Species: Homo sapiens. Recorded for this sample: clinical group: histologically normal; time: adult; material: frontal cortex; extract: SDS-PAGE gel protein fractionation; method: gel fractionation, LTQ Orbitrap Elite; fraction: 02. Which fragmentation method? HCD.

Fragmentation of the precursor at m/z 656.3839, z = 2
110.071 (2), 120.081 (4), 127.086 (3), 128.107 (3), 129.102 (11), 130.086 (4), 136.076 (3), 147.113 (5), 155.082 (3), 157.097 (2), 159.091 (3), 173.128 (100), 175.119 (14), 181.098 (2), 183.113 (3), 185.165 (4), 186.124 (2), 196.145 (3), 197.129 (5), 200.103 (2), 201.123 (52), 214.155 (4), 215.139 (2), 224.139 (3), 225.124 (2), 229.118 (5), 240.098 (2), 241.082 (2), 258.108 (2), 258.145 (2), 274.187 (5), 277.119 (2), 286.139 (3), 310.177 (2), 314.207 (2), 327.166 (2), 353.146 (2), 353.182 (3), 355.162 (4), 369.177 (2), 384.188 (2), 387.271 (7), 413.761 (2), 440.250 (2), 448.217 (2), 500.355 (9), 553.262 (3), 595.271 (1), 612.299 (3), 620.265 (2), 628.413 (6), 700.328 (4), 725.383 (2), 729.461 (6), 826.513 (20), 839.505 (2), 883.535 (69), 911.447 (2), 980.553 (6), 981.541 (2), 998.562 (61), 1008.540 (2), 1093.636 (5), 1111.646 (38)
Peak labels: [(173.128, "a_2"), (883.535, "y_8"), (998.562, "y_9"), (201.123, "b_2"), (1111.646, "y_10"), (826.513, "y_7"), (175.119, "y_1"), (500.355, "y_4"), (387.271, "y_3"), (628.413, "y_5"), (980.553, "y_9-H2O"), (729.461, "y_6"), (274.187, "y_2"), (229.118, "internal ID"), (1093.636, "y_10-H2O"), (286.139, "internal IDG"), (127.086, "internal GP-CO"), (155.082, "internal GP"), (183.113, "b_2-H2O"), (327.166, "internal PTQ"), (440.250, "internal PTQI"), (314.207, "b_3"), (981.541, "y_9-NH3"), (413.761, "y_7^2+"), (384.188, "internal GPTQ")]
Assignment: TVIDGPTQILVR, 0.99
Molecular formula: C58H102N16O18 | Calculated mass: 1310.7558 Da | Protein: Tenascin-R (TNR, Q92752) | Observed mass: 1310.753 Da | Order not fixed by the main ion series: T1-V2